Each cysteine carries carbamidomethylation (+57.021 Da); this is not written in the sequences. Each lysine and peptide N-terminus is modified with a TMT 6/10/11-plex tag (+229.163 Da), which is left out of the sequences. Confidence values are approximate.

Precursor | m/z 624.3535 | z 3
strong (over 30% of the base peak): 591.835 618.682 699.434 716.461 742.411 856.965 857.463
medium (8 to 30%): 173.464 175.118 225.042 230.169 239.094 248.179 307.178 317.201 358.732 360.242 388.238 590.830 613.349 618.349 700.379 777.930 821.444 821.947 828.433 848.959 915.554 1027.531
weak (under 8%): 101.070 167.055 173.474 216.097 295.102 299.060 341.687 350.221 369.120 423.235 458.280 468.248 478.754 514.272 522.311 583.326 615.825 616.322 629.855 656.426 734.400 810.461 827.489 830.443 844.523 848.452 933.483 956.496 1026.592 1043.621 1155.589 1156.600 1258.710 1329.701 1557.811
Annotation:
y11++	742.411
precursor-NH3+++	618.682
y4-NH3	699.434
y4	716.461
b2	388.238
tag ion	230.169
y12++	777.930
b4	613.349
y1	175.118
precursor-H2O+++	618.349
b1	317.201
a2	360.242
b5	700.379
b6	828.433
y6	915.554
b8	1027.531
y4++	358.732
b7	956.496
y7	1043.621
y5	844.523
imm Q	101.070
y7-NH3	1026.592
b9 isotope	1156.600
y6++	458.280
y4-NH3++	350.221
y5-NH3	827.489
b9	1155.589
internal QS	216.097
y9	1258.710
y7++	522.311
y9++	629.855
Candidates, best first:
- SAPQSQQAQPSKR (firm)
Mods: only the fixed ones
Chemical formula: C73[13C]8H137N23[15N]2O25
Intensity explained: 50%
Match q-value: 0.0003
From protein: HTH La-type RNA-binding domain-containing protein (CTHT_0009940, G0S0G5)
Position in protein: 398-410
Species: Chaetomium thermophilum
Precursor neutral mass: 1870.039 Da

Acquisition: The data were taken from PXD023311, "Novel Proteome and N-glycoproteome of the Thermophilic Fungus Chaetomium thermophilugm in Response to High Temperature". Organism: Thermochaetoides thermophila. Experimental condition: strain: CGMCC 3.17990; material: mycelium; medium: CCM medium; time: 3 days growth; temperature: 30, 50 and 55 °C mixed in one TMT set; fraction: 18. Protease used: trypsin. Fragment spectra were generated by HCD and measured on Q Exactive Plus.